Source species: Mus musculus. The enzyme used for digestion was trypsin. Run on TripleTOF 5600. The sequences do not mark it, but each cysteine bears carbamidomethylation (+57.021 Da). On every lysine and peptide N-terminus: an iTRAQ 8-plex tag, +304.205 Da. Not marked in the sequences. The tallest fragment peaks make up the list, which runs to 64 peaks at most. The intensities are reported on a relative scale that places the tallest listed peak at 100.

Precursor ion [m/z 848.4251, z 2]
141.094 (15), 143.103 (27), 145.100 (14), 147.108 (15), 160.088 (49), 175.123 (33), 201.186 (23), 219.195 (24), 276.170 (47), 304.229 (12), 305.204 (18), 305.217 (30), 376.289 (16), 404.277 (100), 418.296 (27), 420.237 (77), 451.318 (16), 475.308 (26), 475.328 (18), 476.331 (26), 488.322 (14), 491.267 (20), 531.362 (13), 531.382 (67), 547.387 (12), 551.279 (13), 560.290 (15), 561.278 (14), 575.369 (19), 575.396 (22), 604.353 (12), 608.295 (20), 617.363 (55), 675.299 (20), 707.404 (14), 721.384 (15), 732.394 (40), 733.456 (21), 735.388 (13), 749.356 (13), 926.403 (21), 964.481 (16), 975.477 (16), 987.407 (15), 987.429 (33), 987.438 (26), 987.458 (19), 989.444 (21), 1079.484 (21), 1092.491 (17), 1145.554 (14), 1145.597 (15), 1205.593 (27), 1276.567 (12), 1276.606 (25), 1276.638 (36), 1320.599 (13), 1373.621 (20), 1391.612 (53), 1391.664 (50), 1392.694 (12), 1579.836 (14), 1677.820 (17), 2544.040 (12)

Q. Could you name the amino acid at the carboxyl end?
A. Arginine, written R.

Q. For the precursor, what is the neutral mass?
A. Applying (m/z − 1.00728) × 2 yields 1694.836 Da.

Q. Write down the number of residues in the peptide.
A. Residues: 12.

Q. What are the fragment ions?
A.
m/z 488.322: y4
m/z 617.363: y5
m/z 732.394: y6
m/z 975.477: y8
m/z 1145.597: y10
m/z 1276.606: y11
m/z 420.237: b1
m/z 551.279: b2
m/z 608.295: b3
m/z 721.384: b4
m/z 964.481: b6
m/z 1079.484: b7
m/z 1391.612: b10-NH3

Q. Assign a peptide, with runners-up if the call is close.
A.
- DMGIQDDELSLR	0.99